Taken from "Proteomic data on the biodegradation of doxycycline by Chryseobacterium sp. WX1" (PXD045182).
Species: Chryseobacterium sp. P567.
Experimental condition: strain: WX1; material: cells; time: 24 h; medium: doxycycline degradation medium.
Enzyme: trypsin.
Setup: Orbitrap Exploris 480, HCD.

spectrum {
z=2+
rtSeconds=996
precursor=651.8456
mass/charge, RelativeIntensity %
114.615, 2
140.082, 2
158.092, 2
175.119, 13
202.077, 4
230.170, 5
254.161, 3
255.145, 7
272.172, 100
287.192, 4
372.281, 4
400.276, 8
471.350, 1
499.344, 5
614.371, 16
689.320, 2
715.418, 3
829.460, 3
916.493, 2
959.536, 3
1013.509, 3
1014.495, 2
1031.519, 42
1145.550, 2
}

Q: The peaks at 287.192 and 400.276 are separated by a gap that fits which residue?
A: Peak-to-peak difference 113.084; matches leucine or isoleucine (L/I), residue mass 113.084.

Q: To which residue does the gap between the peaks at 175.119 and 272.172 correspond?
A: Observed difference: 97.053. Matching residue: proline (P). Residue mass: 97.053.

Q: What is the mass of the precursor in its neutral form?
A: Applying (m/z − 1.00728) × 2 yields 1301.677 Da.

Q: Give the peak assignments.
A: 158.092 = y1-NH3+, 175.119 = y1+, 230.170 = intact tag, 254.161 = y2-H2O+, 255.145 = y2-NH3+, 272.172 = y2+, 287.192 = b1+, 372.281 = a2+, 400.276 = b2+, 471.350 = a3+, 499.344 = b3+, 614.371 = b4+, 689.320 = y6+, 715.418 = b5+, 829.460 = b6+, 916.493 = b7+, 1013.509 = b8-H2O+, 1014.495 = b8-NH3+, 1031.519 = b8+

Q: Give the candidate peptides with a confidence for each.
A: (+229.16)-GIVDTNSDPR
Confidence: 99%

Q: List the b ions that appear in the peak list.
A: b1, b2, b3, b4, b5, b6, b7 and b8.

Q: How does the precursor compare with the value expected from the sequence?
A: The expected m/z is 651.8462, making the error -0.9 ppm.